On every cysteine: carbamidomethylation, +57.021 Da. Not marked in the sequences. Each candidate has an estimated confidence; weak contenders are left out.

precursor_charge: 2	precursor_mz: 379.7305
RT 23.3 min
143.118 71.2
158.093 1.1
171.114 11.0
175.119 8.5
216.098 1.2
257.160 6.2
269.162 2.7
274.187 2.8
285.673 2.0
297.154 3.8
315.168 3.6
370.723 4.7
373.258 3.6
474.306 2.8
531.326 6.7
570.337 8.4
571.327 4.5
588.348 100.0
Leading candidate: GIGGTVVR
Assignment confidence: 0.99
Alternatives: none
Molecular formula: C32H59N11O10; Calculated monoisotopic mass: 757.4446 Da; Precursor mass error: +2.4 ppm; Intensity explained: 97%; Backbone bonds with an ion: 6 of 7; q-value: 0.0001; Organism: Brucella abortus; Residues whose order the peaks leave open: G1-I2
Matched peaks:
143.118 71.2 a(2)
158.093 1.1 y(1)-NH3
171.114 11.0 b(2)
175.119 8.5 y(1)
216.098 1.2 GGT internal
257.160 6.2 y(2)-NH3
269.162 2.7 ?
274.187 2.8 y(2)
285.673 2.0 y(6)-H2O++
297.154 3.8 ?
315.168 3.6 GGTV internal
370.723 4.7 p-H2O++
373.258 3.6 y(3)
474.306 2.8 y(4)
531.326 6.7 y(5)
570.337 8.4 y(6)-H2O
571.327 4.5 y(6)-NH3
588.348 100.0 y(6)

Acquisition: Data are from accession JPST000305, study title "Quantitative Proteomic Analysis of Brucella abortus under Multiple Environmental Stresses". The analysed material came from Brucella abortus. Proteins were subjected to digestion with trypsin. Recorded on Q Exactive.